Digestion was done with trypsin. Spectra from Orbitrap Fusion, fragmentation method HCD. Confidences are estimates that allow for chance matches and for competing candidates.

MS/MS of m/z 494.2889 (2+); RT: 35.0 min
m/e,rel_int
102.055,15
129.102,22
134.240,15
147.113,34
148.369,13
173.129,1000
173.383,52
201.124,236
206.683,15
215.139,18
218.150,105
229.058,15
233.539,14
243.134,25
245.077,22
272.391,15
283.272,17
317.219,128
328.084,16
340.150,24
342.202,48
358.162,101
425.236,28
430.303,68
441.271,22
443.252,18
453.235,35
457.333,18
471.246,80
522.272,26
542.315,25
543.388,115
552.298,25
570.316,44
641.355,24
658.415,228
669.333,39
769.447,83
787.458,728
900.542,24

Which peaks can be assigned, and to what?
147.113: y1; 218.150: y2; 317.219: y3; 430.303: y4; 543.388: y5; 658.415: y6; 787.458: y7; 900.542: y8; 201.124: b2; 129.102: y1-H2O; 769.447: y7-H2O; 173.129: a2; 215.139: int(LE-CO); 243.134: int(LE); 245.077: int(ED); 340.150: int(LED-H2O); 342.202: int(DLL); 358.162: int(LED); 441.271: int(DLLV); 471.246: int(LEDL); 102.055: Imm-E

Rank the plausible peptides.
- SLEDLLVAK, almost certain

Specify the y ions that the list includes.
y1, y2, y3, y4, y5, y6, y7 and y8.